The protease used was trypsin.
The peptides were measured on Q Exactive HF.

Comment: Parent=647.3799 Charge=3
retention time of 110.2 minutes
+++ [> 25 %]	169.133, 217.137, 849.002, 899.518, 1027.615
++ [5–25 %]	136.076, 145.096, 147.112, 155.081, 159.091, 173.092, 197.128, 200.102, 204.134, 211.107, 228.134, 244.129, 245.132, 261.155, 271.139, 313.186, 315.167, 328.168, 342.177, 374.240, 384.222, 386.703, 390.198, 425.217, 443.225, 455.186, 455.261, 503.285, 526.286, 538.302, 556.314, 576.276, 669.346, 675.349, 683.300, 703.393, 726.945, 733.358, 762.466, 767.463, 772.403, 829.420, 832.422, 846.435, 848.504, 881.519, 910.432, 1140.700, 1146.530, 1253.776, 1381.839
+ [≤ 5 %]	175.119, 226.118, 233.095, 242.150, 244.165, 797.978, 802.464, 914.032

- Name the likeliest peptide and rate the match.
  IMTAAAQLIKPVSLELGGK
P(correct): 0.99

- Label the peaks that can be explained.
  169.13 internal PV-CO | 217.14 a2 | 899.52 y9 | 1027.62 y10 | 849.00 y17 2+ M+1 | 374.24 y4 | 261.16 y3 | 245.13 b2 | 848.50 y17 2+ | 1140.70 y11 | 244.13 y3-NH3 | 173.09 internal TA | 200.10 internal AQ | 1253.78 y12 | 271.14 internal AAQ | 703.39 y7 | 204.13 y2 | 147.11 y1 | 313.19 internal AQL | 197.13 internal PV | 526.29 internal PVSLE | 315.17 internal TAAA | 384.22 internal AAQL | 726.95 y14 2+ | 503.29 y5 | 145.10 internal TA-CO | 762.47 y15 2+ | 1381.84 y13 | 155.08 internal TA-H2O | 342.18 internal AAAQ | 328.17 b3-H2O | 233.10 internal MT | 797.98 y16 2+ | 242.15 internal QL | 802.46 y8
Probable co-eluting peptide: VQWMHIDMAGPVWNEK [z=3] - 228.13 b2 | 390.20 y3 | 576.28 y4 | 675.35 y5 | 772.40 y6 | 829.42 y7 | 1146.53 y10